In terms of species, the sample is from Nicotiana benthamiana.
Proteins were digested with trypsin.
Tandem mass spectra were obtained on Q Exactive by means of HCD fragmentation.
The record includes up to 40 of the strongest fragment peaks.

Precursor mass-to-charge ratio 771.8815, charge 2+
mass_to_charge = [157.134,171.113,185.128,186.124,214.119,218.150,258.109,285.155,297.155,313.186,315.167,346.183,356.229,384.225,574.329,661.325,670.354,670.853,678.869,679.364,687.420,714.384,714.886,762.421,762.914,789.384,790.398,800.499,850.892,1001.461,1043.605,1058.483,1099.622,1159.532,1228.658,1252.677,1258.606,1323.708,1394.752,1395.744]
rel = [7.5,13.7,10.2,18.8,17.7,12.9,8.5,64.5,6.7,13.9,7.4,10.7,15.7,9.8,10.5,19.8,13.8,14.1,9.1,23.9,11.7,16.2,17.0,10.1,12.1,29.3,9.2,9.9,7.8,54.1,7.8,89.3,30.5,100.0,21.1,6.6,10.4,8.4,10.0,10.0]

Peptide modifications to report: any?
Yes. On the peptide: deamidation on Q13.

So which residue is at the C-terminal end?
Residue: arginine (R).

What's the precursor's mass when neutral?
1541.748 Da, i.e. (m/z − 1.00728) × 2.

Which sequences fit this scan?
AVNVTGPDGASVQ[Deamidated]GGGR
Reliability: very likely

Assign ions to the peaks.
1159.53: y13
1058.48: y12
285.16: b3
1001.46: y11
789.38: y9
661.33: y7
186.12: internal VN-CO
214.12: internal VN
356.23: a4
313.19: internal VNV
171.11: b2
346.18: y4
1258.61: y14
384.23: b4
315.17: internal NVT
297.16: internal NVT-H2O

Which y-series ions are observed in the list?
y4, y7, y9, y11, y12, y13 and y14.

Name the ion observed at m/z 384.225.
m/z: 384.225 | Ion: b4 | Description: the first 4 residues (AVNV), charge 1+

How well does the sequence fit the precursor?
Using the theoretical m/z of 771.8790, one obtains an error of +3.3 ppm.

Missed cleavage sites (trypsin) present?
No, none.